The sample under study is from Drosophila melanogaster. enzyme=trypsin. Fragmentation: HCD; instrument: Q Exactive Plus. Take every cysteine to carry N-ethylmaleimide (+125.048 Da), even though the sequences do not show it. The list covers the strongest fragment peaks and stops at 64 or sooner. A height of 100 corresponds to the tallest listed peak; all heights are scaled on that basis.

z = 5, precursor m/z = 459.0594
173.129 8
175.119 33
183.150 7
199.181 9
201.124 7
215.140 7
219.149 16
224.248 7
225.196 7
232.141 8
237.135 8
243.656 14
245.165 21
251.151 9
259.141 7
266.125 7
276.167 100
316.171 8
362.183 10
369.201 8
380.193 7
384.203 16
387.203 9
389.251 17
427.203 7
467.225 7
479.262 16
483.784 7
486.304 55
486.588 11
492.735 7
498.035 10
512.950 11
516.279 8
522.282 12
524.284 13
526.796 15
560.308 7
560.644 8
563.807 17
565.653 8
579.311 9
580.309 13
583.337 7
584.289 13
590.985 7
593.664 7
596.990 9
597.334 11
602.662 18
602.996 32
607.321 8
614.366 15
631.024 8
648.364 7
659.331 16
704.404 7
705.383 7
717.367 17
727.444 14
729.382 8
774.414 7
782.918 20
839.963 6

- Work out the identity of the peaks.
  {"y1 +R": 175.119, "y2 +T": 276.167, "y3 +I": 389.251, "y4 +P": 486.304, "y4++": 243.656, "y5 +Q": 614.366, "y6 +I": 727.444, "y9++ +STH": 526.796, "y10++ +L": 583.337, "y12++ +LE": 704.404, "b3 +FVH": 384.203, "b5 +QF": 659.331, "b9++": 563.807, "b13++": 782.918, "b13+++": 522.282, "b15+++ +IQ": 602.662, "y2-NH3": 259.141, "y5-NH3": 597.334, "b12-H2O++": 705.383, "a2": 219.149, "int. LS-CO": 173.129, "int. LS": 201.124, "int. IT": 215.140, "int. VH": 237.135, "int. HI": 251.151, "int. HQ": 266.125, "b15+++ M+1": 602.996}

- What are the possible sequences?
  FVHQFPKLELSTHIQPITR
Estimated confidence: very strong
Could also be: nothing close

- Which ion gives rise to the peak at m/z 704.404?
  The m/z 704.404 peak is y12++, meaning the last 12 residues (LELSTHIQPITR), charge 2+.

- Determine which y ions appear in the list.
  y1, y2, y3, y4, y5, y6, y9, y10 and y12.

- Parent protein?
  U5 small nuclear ribonucleoprotein 200 kDa helicase (Brr2, Q9VUV9), residues 1177 to 1195.